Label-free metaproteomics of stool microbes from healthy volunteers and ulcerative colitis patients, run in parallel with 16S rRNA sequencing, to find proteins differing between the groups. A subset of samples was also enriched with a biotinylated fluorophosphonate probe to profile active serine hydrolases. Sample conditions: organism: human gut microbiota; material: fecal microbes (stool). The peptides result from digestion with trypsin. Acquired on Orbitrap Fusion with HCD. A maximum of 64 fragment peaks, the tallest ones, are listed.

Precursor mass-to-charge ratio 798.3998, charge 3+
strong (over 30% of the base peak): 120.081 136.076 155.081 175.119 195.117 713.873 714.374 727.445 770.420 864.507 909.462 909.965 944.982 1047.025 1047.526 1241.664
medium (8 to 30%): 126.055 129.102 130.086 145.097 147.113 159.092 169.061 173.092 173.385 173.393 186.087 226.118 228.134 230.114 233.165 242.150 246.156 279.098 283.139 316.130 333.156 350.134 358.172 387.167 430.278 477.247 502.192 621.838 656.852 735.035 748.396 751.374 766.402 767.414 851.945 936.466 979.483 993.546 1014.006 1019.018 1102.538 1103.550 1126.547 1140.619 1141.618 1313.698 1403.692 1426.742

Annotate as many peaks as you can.
- 175.119: y1 +R
- 246.156: y2 +A
- 430.278: y4 +AI
- 727.445: y7 +PTV
- 864.507: y8 +H
- 993.546: y9 +E
- 1140.619: y10 +F
- 1241.664: y11 +T
- 656.852: y12++ +A
- 1426.742: y13 +N
- 713.873: y13++
- 770.420: y14++ +L
- 851.945: y15++ +Y
- 909.462: y16++ +D
- 944.982: y17++ +A
- 1047.025: y19++ +GF
- 173.092: b2 +AT
- 358.172: b4 +QG
- 936.466: y17-NH3++
- 1102.538: y20-NH3++
- 155.081: b2-H2O
- 283.139: b3-H2O
- 145.097: a2
- 186.087: int. QG
- 228.134: int. LN
- 230.114: int. TQ
- 279.098: int. DY
- 333.156: int. QGF
- 350.134: int. ADY
- 120.081: imm(F)
- 136.076: imm(Y)
- 714.374: y13++ iso1
- 909.965: y16++ iso1
- 1047.526: y19++ iso1
- 1141.618: y10 iso1

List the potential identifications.
ATQGFADYLNATFEHPTVAIAR (99%)

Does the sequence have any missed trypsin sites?
No missed sites.

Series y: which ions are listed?
y1, y2, y4, y7, y8, y9, y10, y11, y12, y13, y14, y15, y16, y17 and y19.

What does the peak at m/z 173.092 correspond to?
The annotation at m/z 173.092 is b2, which stands for the first 2 residues (AT), charge 1+.

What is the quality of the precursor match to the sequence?
The calculated m/z is 798.4010, so the error is -1.5 ppm.